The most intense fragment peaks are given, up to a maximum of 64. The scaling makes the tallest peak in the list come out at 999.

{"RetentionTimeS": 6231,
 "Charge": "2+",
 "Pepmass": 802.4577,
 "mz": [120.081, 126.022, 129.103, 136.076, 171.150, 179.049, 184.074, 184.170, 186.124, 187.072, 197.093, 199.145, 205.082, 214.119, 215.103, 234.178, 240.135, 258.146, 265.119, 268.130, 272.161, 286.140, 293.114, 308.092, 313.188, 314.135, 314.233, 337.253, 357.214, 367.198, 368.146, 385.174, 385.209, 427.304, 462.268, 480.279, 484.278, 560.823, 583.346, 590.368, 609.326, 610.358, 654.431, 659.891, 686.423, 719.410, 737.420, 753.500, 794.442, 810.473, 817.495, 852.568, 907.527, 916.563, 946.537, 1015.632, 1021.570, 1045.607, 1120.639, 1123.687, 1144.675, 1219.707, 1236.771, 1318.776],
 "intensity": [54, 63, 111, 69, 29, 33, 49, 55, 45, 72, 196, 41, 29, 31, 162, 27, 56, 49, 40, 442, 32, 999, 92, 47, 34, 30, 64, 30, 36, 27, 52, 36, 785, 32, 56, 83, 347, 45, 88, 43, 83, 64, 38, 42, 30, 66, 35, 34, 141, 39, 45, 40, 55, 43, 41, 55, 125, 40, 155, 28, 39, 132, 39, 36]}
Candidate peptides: {"(+42.01)-ATAVVVNIGKKLYEG": "near certain"}
Modifications: acetylation on the N-terminus
Formula: C73H122N18O22
Precursor mass error: +1.7 ppm
Intensity explained: 80%
Bond coverage: 12 of 14
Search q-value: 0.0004
Species: Mus musculus
Precursor neutral mass: 1602.901 Da
Ions assigned: b(3) (286.140); b(4) (385.209); b(3)-18 (268.130); b(5) (484.278); b(2)-18 (197.093); b(2) (215.103); y(10) (1120.639); y(7) (794.442); y(11) (1219.707); y(9) (1021.570); internal-YE (293.114); b(6) (583.346); y(5) (609.326); y(2)-18 (187.072); imm Y (136.076); y(6)-18 (719.410); y(11)^2 (610.358); y(8) (907.527); y(3) (368.146); a(3) (258.146); internal-GK (186.124); y(10)^2 (560.823); y(12)^2 (659.891); internal-VV (199.145); internal-YE-28 (265.119); b(8) (810.473); b(12) (1236.771); a(4) (357.214); y(12) (1318.776); y(6) (737.420); internal-VVN (313.188); internal-IGKK (427.304); internal-TAV (272.161); internal-VN (214.119); y(2) (205.082); internal-VV-28 (171.150); b(11) (1123.687); b(4)-18 (367.198)

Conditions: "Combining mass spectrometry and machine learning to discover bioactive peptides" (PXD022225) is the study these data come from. Sample source (organism): Mus musculus. Digestion: none; peptides measured without protease treatment. Fragmentation mode: HCD.